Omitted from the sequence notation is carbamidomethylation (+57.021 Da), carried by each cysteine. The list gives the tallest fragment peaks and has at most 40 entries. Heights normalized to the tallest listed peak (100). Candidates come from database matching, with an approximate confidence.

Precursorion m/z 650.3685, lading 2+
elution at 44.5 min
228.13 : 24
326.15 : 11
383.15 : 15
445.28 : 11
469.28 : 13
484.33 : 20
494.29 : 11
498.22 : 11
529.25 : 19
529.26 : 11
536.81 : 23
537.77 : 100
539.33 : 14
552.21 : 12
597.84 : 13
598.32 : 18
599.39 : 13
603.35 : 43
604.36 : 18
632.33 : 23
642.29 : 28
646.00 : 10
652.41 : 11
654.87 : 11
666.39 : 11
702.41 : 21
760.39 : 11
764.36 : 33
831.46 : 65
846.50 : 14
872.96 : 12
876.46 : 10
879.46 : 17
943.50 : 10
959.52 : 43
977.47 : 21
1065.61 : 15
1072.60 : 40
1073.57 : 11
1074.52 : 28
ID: NILQEVGTAGGIK 99%
Molecular formula: C56H98N16O19
Precursor mass error: +2.3 ppm
Matched intensity: 36%
Order not shown by the fragments: N1-I2, G7-T8, A9-K13
Peak identities: 445.28 is y5, 603.35 is y7, 702.41 is y8, 831.46 is y9, 959.52 is y10, 1072.60 is y11, 536.81 is y11++, 228.13 is b2, 469.28 is b4, 598.32 is b5

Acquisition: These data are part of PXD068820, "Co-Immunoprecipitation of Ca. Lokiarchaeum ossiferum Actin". Organism of origin: Candidatus Lokiarchaeum ossiferum. Sample details: material: formaldehyde-crosslinked cell lysate; treatment: IgG beads (control); extract: immunoprecipitation, on-bead digest. For digestion, trypsin was used. Instrument: timsTOF HT.